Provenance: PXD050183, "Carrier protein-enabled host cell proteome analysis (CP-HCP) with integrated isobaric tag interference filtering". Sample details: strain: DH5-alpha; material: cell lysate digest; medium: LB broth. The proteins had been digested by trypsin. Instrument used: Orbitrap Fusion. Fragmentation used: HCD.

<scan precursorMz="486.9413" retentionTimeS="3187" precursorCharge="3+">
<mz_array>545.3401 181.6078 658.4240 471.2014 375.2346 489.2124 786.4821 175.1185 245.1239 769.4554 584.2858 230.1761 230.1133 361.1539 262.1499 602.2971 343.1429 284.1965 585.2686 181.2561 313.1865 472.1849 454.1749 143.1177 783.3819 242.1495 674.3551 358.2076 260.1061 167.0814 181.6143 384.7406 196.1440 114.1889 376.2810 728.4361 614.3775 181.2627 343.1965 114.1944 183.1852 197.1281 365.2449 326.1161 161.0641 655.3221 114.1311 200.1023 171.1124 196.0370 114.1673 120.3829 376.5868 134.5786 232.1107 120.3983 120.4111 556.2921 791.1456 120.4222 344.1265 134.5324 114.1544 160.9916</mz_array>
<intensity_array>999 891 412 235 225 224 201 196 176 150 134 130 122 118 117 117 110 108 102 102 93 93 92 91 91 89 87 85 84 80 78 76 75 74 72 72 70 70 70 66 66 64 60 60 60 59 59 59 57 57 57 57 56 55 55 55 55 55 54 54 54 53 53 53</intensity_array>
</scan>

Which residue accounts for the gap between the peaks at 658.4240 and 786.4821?
The gap comes to 128.0581. The residue that fits is glutamine (Q), residue mass 128.0586.

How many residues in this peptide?
Number of residues: 13.

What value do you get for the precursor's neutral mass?
Neutral mass: 1457.802 Da; formula: (m/z − 1.00728) × 3.

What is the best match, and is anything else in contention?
{"QMTQLAQLGLLSR": "secure, 99%"}

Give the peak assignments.
y5+: 545.3401
y6+: 658.4240
b4-H2O+: 471.2014
y3+: 375.2346
b4+: 489.2124
y7+: 786.4821
y1+: 175.1185
y2-NH3+: 245.1239
y7-NH3+: 769.4554
b5-H2O+: 584.2858
internal TQ: 230.1133
b3+: 361.1539
y2+: 262.1499
b5+: 602.2971
b3-H2O+: 343.1429
internal LGL: 284.1965
b5-NH3+: 585.2686
internal QLA: 313.1865
b4-NH3+: 472.1849
internal LG-CO: 143.1177
b7-H2O+: 783.3819
internal QL: 242.1495
y3-NH3+: 358.2076
b2+: 260.1061
y7-H2O++: 384.7406
internal TQL: 343.1965
b6-H2O+: 655.3221
internal AQ: 200.1023
internal LG: 171.1124
a2+: 232.1107
b3-NH3+: 344.1265

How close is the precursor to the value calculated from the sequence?
The calculated m/z comes out at 486.9414, for an error of -0.2 ppm.

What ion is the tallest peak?
The m/z 545.3401 peak is y5+, meaning the last 5 residues (GLLSR), charge 1+.

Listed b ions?
b2, b3, b4 and b5.

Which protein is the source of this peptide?
Uronate isomerase (uxaC, Q8XAI7), residues 393 to 405.